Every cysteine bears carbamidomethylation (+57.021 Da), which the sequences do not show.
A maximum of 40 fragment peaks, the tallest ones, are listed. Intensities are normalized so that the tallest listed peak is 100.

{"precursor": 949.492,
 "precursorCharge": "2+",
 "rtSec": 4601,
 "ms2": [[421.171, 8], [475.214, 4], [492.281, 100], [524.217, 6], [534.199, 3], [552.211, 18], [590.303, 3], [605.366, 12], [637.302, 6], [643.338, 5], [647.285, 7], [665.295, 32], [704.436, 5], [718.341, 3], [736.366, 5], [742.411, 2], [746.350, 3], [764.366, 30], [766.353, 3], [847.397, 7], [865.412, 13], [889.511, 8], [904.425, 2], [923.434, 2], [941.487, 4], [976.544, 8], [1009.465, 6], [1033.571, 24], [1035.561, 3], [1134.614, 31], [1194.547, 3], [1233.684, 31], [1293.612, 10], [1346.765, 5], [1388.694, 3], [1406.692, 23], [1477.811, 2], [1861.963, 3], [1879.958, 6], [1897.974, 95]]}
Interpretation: TGFDMIVTGSGQVIPFTK (confidence 0.99)
Elemental formula: C86H136N20O26S
Monoisotopic mass: 1896.9655 Da
Backbone bonds with an ion: 10 of 17
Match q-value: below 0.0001
From protein: Aminopeptidase N-like protein peptidase family M1 (Fjoh_3437, A5FEB2)
Measured neutral mass: 1896.969 Da
Fragment matches: 492.281 y(4) | 605.366 y(5) +I | 704.436 y(6) +V | 889.511 y(8) +GQ | 976.544 y(9) +S | 1033.571 y(10) +G | 1134.614 y(11) +T | 1233.684 y(12) +V | 1346.765 y(13) +I | 1477.811 y(14) +M | 421.171 b(4) | 552.211 b(5) +M | 665.295 b(6) +I | 764.366 b(7) +V | 865.412 b(8) +T | 1009.465 b(10) +GS | 1194.547 b(12) +GQ | 1293.612 b(13) +V | 1406.692 b(14) +I | 534.199 b(5)-H2O | 647.285 b(6)-H2O | 746.350 b(7)-H2O | 847.397 b(8)-H2O | 904.425 b(9)-H2O | 1388.694 b(14)-H2O | 524.217 a(5) | 637.302 a(6) | 736.366 a(7) | 1897.974 precursor

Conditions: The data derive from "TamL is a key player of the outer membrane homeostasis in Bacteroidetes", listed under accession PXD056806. Derived from Flavobacterium johnsoniae. Sample details: medium: CYE medium. Protease: trypsin. Instrument used: timsTOF Pro.